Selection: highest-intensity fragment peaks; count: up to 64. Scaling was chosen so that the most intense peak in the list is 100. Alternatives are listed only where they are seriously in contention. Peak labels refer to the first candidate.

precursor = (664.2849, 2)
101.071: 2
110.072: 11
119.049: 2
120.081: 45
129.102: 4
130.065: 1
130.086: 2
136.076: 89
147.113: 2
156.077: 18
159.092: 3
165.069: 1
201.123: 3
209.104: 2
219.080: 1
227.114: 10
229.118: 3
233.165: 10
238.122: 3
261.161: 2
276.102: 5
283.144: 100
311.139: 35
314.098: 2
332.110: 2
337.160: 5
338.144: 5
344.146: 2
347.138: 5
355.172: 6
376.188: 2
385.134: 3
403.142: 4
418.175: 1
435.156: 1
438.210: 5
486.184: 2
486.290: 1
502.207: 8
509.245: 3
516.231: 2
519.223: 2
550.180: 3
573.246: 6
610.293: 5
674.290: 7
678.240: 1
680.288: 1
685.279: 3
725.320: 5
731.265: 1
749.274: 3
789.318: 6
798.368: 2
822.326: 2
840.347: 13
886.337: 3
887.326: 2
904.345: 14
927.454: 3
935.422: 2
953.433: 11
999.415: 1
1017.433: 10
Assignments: 156.077 -> y1 | 227.114 -> y2 | 355.172 -> y3 | 502.207 -> y4 | 573.246 -> y5 | 674.290 -> y6 | 789.318 -> y7 | 904.345 -> y8 | 1017.433 -> y9 | 311.139 -> b2 | 209.104 -> y2-H2O | 337.160 -> y3-H2O | 338.144 -> y3-NH3 | 438.210 -> y4-CH4SO | 509.245 -> y5-CH4SO | 610.293 -> y6-CH4SO | 725.320 -> y7-CH4SO | 840.347 -> y8-CH4SO | 886.337 -> y8-H2O | 887.326 -> y8-NH3 | 953.433 -> y9-CH4SO | 999.415 -> y9-H2O | 283.144 -> a2 | 201.123 -> int. ID-CO | 219.080 -> int. AM[Oxidation] | 229.118 -> int. ID | 233.165 -> int. FI-CO | 261.161 -> int. FI | 276.102 -> int. M[Oxidation]Q | 314.098 -> int. DDT-H2O | 332.110 -> int. DDT | 344.146 -> int. IDD | 347.138 -> int. AM[Oxidation]Q | 376.188 -> int. FID | 418.175 -> int. AM[Oxidation]QA | 435.156 -> int. DTAM[Oxidation] | 101.071 -> Imm-Q | 110.072 -> Imm-H | 120.081 -> Imm-F | 136.076 -> Imm-Y
Sequence: YFIDDTAM[Oxidation]QAH
Confidence: 99%
Mods: oxidation on M8 | Elemental formula: C58H82N14O20S | Precursor mass error: +0.1 ppm | Explained intensity: 90% | Bond coverage: 9 of 10 | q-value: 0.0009 | Source protein: Zinc finger protein 593 homolog (CG3224, Q9W3Y0) | Protein positions: 67-77 | Organism: Drosophila melanogaster | Cleavage: one end was not made by the enzyme | Order not fixed by the main ion series: Y1-F2

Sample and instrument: The sample under study is from Drosophila melanogaster. The proteins had been digested by trypsin. Note that the data were acquired on Q Exactive with HCD fragmentation.